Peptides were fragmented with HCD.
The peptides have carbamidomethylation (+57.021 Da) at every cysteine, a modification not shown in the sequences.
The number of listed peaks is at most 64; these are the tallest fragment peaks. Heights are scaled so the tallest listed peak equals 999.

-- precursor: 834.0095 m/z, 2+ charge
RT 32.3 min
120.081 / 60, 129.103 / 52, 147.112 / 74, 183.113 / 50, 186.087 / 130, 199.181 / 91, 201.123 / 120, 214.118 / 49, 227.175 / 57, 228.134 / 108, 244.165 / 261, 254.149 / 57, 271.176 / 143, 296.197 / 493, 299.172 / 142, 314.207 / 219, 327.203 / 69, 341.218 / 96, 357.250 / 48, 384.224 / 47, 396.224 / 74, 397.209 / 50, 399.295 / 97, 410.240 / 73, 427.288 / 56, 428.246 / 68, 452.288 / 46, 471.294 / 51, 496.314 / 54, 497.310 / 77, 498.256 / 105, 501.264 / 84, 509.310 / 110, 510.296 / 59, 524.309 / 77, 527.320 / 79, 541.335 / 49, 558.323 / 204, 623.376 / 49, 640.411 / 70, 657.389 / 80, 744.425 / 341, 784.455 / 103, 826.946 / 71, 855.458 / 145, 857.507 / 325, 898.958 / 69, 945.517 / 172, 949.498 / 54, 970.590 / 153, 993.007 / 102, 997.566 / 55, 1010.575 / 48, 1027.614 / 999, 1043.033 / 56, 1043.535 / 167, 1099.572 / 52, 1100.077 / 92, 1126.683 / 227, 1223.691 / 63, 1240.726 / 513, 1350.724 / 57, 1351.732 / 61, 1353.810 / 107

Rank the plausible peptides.
LSLINVGLISVSNLPK
Confidence: 99%

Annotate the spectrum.
- 129.103: y1-H2O
- 147.112: y1
- 183.113: b2-H2O
- 199.181: int LI-CO
- 201.123: b2
- 214.118: int NV
- 227.175: int LI
- 228.134: int IN
- 244.165: y2
- 296.197: b3-H2O
- 314.207: b3
- 327.203: int INV
- 341.218: int LIN
- 357.250: y3
- 384.224: int INVG
- 399.295: a4
- 427.288: b4
- 471.294: y4
- 524.309: b5-NH3
- 541.335: b5
- 558.323: y5
- 623.376: b6-NH3
- 657.389: y6
- 744.425: y7
- 857.507: y8
- 970.590: y9
- 1027.614: y10
- 1126.683: y11
- 1223.691: y12-NH3
- 1240.726: y12
- 1353.810: y13
Probably co-isolated: GGALLTSTSGPGFHLMLPFITSYK [z=3] - b3 186.087, b4 299.172, y3 397.209, y4 498.256, y7 855.458